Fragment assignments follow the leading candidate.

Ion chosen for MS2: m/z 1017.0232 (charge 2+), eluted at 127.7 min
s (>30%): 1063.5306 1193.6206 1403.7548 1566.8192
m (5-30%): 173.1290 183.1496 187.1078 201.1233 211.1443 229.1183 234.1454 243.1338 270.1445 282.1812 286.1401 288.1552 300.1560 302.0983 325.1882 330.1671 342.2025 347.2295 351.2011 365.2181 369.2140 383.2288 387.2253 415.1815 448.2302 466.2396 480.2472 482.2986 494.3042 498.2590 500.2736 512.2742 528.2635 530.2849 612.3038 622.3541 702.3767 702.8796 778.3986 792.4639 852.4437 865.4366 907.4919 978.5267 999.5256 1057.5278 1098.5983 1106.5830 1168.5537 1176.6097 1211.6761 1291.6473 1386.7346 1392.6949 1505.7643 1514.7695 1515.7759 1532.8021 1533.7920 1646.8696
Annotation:
778.3986	y6
865.4366	y7
1063.5306	y9
1176.6097	y10
1291.6473	y11
1392.6949	y12
1505.7643	y13
229.1183	b2
286.1401	b3
415.1815	b4
528.2635	b5
1515.7759	b14
500.2736	y4-H2O
201.1233	a2
300.1560	internal GEI
302.0983	internal N(+0.98)GE
330.1671	internal ITD
Shortlist:
1. LN(+0.98)GEIITDLPTSPYELEK [near certain, 98%]
Cleavages seen: 11 of 17
Organism: Bdellovibrio bacteriovorus
Order not fixed by the main ion series: L1-N2, P10-T11, P13-Y14, E15-K18

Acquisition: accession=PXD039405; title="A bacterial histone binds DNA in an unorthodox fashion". Experimental condition: organism: Bdellovibrio bacteriovorus; material: cells; extract: whole cell extract; method: Q Exactive, HCD, 120 min gradient. Enzyme: trypsin. Fragmented using HCD.